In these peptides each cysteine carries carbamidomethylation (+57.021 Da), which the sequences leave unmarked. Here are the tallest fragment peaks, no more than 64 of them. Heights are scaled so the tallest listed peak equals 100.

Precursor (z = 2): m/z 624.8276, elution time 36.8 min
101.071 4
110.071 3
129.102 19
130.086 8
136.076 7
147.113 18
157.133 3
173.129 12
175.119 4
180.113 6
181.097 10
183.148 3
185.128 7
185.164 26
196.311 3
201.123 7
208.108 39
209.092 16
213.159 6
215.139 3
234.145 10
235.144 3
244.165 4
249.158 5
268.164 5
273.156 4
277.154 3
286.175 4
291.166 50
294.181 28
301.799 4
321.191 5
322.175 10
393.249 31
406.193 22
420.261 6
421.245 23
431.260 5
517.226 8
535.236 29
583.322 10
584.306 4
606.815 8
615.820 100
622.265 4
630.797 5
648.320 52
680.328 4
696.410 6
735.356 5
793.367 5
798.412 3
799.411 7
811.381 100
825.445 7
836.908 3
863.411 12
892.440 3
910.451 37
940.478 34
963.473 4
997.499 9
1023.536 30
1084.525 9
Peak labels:
mz,ion
101.071,a1
129.102,y1-H2O
130.086,y1-NH3
136.076,immonium Y
147.113,y1
185.164,internal IV-CO
208.108,b2-H2O
209.092,b2-NH3
213.159,internal IV
234.145,y2
249.158,internal YI-CO
273.156,y3-H2O
277.154,internal YI
291.166,y3
321.191,b3-H2O
322.175,b3-NH3
406.193,y4
420.261,b4-H2O
421.245,b4-NH3
517.226,y5-H2O
535.236,y5
583.322,b5-H2O
584.306,b5-NH3
615.820,parent-H2O(2+)
648.320,y6
696.410,b6-H2O
793.367,y7-H2O
811.381,y7
825.445,b7-H2O
892.440,y8-H2O
910.451,y8
940.478,b8-H2O
997.499,b9-H2O
1023.536,y9
1084.525,b10-H2O
Call: QPIVYIEN(deam)GSK
Confidence: near certain
Modified residues: deamidation on N8
Elemental formula: C56H89N13O19
Calculated mass: 1247.6398 Da
Error: +0.7 ppm
Intensity explained: 78%
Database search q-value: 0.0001
Protein match: TauD/TfdA-like domain-containing protein (SMACR_02737, A0A8S9A6P8)
Protein positions: 268-278
Order not fixed by the main ion series: Q1-P2

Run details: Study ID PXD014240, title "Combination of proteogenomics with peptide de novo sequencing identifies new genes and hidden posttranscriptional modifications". The specimen is from Sordaria macrospora. Protease: trypsin.